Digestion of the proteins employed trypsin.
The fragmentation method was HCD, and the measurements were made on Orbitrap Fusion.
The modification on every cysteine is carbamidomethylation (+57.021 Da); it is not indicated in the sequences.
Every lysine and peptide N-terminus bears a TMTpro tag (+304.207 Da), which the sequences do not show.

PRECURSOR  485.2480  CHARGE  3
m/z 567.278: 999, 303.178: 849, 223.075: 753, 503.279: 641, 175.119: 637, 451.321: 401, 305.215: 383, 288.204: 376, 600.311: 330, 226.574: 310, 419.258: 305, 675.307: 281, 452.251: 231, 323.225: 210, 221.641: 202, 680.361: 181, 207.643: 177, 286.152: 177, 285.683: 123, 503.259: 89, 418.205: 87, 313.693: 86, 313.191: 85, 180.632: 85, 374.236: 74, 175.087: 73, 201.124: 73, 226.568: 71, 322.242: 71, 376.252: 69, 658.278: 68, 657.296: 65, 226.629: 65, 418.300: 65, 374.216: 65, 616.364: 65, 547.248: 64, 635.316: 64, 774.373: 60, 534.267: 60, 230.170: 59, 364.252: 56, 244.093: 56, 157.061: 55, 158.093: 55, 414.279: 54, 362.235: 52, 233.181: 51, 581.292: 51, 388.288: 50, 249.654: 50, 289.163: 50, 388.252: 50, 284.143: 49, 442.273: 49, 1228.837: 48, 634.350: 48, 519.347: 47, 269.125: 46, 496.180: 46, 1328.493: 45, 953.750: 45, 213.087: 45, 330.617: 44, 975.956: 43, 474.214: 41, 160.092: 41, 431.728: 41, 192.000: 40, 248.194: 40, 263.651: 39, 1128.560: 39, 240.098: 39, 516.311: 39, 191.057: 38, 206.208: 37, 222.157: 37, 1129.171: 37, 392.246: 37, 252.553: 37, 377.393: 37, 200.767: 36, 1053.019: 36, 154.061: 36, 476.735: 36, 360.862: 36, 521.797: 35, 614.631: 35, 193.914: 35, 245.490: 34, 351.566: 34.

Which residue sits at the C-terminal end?
Arginine, i.e. R.

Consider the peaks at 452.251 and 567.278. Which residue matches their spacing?
Taking the difference yields 115.027, in agreement with aspartate (D), residue mass 115.027.

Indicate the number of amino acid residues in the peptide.
9 residues long.

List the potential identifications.
1) M(ox)DLVQEDQR (confidence 99%)

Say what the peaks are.
b2 (567.278); y2 (303.178); b2-CH4SO (503.279); y1 (175.119); cleaved tag (305.215); y5 (675.307); b1 (452.251); b3 (680.361); y2-NH3 (286.152); y3 (418.205); y5-NH3 (658.278); y5-H2O (657.296); b3-CH4SO (616.364); y4 (547.248); y6 (774.373); y1-NH3 (158.093)

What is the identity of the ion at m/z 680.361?
The ion observed at m/z 680.361 is b3. It represents the first 3 residues (MDL), charge 1+.

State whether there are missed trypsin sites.
None.

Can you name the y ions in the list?
y1, y2, y3, y4, y5 and y6.